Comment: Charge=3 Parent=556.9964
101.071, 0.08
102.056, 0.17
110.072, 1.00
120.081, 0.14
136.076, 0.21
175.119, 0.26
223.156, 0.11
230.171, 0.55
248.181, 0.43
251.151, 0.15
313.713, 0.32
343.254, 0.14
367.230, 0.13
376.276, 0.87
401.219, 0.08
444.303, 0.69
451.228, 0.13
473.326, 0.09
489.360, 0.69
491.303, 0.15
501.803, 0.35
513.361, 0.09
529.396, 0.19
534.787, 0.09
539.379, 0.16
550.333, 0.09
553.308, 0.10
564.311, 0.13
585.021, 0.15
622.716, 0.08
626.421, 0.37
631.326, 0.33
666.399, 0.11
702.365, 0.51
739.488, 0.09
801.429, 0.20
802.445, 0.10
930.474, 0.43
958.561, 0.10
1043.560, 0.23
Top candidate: (tmt)-TANDAVELHIK(tmt) - near certain, 99%
Calculated monoisotopic mass: 1667.9612 Da
Error: +3.7 ppm
Explained intensity: 58%
Bond coverage: 7 of 10
Measured neutral mass: 1667.967 Da
Stretches of unproven order: T1-D4
Assignments: y1 = 376.276, y2 = 489.360, y3 = 626.421, y3++ = 313.713, b4 = 631.326, b5 = 702.365, b6 = 801.429, b7 = 930.474, b8 = 1043.560, internal LH-CO = 223.156, internal LH = 251.151, Imm-E = 102.056, Imm-H = 110.072, tag ion = 230.171

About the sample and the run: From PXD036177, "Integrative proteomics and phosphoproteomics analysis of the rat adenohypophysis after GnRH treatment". Species: Rattus norvegicus. Conditions of this sample: material: adenohypophysis; multiplexed conditions: negative control and GnRH (gonadorelin) treated. For digestion, trypsin was used. Acquisition details: instrument Q Exactive HF, fragmentation HCD.